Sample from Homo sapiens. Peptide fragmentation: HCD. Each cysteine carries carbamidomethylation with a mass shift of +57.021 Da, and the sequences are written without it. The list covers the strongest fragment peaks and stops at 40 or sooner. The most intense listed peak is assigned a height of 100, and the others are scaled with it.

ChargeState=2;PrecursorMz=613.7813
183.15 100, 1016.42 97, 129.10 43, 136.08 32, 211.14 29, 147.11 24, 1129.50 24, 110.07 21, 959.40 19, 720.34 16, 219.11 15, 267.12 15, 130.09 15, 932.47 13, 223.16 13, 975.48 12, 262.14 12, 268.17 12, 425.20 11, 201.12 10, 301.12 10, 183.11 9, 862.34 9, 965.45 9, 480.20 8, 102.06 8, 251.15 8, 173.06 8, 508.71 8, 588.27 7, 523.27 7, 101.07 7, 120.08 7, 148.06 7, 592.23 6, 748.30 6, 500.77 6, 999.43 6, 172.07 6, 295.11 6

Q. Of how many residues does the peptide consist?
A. 10 residues long.

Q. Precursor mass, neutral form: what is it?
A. 1225.548 Da, where the mass equals 2 times (m/z − 1.00728).

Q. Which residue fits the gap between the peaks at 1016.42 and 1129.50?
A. A difference of 113.08 is observed; it matches leucine or isoleucine (L/I), residue mass 113.08.

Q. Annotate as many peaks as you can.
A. y(1) 147.11; y(2) 262.14; y(3) 425.20; y(4) 588.27; y(5) 748.30; y(6) 862.34; y(7) 959.40; y(7)^2 480.20; y(8) 1016.42; y(8)^2 508.71; y(9) 1129.50; b(2) 211.14; b(3) 268.17; y(1)-H2O 129.10; y(1)-NH3 130.09; a(2) 183.15; Y immonium 136.08

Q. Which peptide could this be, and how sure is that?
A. PLGPNCYYDK, firm

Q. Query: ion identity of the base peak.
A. The ion a(2) accounts for m/z 183.15: the first 2 residues (PL), charge 1+, minus CO.

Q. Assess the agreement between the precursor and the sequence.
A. Calc. m/z 613.7792, error +3.5 ppm.

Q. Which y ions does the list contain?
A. y1, y2, y3, y4, y5, y6, y7, y8 and y9.

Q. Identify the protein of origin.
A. Protein LSM14 homolog A (LSM14A, Q8ND56), residues 356 to 365.